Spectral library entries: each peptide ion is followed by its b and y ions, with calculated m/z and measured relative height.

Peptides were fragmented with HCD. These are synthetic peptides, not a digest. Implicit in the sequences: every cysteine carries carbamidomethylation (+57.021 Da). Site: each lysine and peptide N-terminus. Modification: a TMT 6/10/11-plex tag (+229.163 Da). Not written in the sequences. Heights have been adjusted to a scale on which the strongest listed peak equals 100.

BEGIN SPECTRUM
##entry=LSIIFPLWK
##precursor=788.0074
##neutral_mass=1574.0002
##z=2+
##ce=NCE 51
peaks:
(343.254 50) "b1"
(376.276 19) "y1"
(430.286 100) "b2"
(543.370 37) "b3"
(562.355 14) "y2"
(656.454 14) "b4"
(675.439 3) "y3"
(772.492 5) "y4"
(803.523 2) "b5"
END SPECTRUM

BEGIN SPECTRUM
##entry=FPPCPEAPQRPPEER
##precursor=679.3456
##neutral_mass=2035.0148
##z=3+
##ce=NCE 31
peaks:
(175.119 29) "y1"
(304.162 43) "y2"
(377.239 48) "b1"
(392.209 1) "y6++"
(474.291 3) "b2"
(504.765 4) "y8++"
(540.283 68) "y9++"
(627.310 15) "y5"
(653.331 5) "y11++"
(705.364 12) "b10++"
(731.375 17) "b4"
(733.346 4) "y12++"
(781.873 11) "y13++"
(830.399 100) "y14++"
(866.938 46) "b13++"
(931.459 24) "b14++"
(957.470 25) "b6"
(1008.522 2) "y8"
(1028.507 6) "b7"
END SPECTRUM

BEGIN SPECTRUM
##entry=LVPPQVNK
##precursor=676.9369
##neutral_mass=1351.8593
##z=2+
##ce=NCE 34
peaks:
(343.254 62) "b1"
(376.276 6) "y1"
(407.753 9) "y5++"
(442.323 100) "b2"
(456.279 63) "y6++"
(490.319 10) "y2"
(505.813 2) "y7++"
(539.375 2) "b3"
(589.387 6) "y3"
(717.446 4) "y4"
(764.487 1) "b5"
(814.498 12) "y5"
(863.555 1) "b6"
(911.551 64) "y6"
(1010.620 6) "y7"
END SPECTRUM

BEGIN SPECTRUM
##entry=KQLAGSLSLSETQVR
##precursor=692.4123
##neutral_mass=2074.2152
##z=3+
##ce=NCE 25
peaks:
(175.119 28) "y1"
(358.247 22) "b2++"
(414.789 39) "b3++"
(450.308 67) "b4++"
(503.294 50) "y4"
(522.334 56) "b6++"
(578.876 100) "b7++"
(622.392 56) "b8++"
(678.934 50) "b9++"
(719.368 44) "y6"
(722.450 28) "b10++"
(786.972 39) "b11++"
(832.452 28) "y7"
(901.525 28) "b13++"
(919.484 56) "y8"
(951.059 22) "b14++"
(1032.568 11) "y9"
(1176.622 28) "y11"
(1247.659 22) "y12"
END SPECTRUM

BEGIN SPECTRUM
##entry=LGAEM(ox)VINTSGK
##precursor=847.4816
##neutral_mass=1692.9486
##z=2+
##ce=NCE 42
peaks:
(343.254 69) "b1"
(376.276 37) "y1"
(400.276 69) "b2"
(433.297 53) "y2"
(471.313 67) "b3"
(520.329 56) "y3"
(600.355 100) "b4"
(621.377 37) "y4"
(735.420 48) "y5"
(747.391 13) "b5"
(846.459 5) "b6"
(848.504 27) "y6"
(947.572 8) "y7"
(959.543 2) "b7"
END SPECTRUM